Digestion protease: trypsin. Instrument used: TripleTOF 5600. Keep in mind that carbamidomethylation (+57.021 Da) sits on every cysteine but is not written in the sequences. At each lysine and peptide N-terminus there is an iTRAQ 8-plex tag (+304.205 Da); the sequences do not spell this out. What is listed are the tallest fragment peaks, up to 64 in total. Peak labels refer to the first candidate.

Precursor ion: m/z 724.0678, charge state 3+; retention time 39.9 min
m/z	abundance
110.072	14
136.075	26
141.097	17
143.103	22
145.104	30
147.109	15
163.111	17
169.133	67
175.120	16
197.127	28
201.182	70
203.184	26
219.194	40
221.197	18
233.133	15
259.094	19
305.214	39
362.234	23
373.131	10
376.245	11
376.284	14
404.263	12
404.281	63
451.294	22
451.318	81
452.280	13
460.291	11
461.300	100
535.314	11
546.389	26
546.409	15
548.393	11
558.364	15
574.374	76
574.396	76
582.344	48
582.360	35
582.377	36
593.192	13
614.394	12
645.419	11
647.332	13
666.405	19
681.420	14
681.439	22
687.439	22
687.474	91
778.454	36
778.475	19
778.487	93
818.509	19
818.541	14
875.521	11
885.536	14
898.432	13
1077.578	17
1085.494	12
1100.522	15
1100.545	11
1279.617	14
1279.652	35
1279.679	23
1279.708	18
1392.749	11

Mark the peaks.
intact tag (305.214); a1 (376.284); b1 (404.281); y1 (451.318); b2 (461.300); a3 (546.389); b3 (574.396); y2 (582.360); y3 (681.420); b4 (687.474); y4 (778.475); b5 (818.509); b6 (875.521); b8 (1077.578); b10 (1279.652); b11 (1392.749)

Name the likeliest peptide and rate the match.
VGIIMGSDSDLPVMK
Estimated confidence: 99%
Lower-ranked matches: none close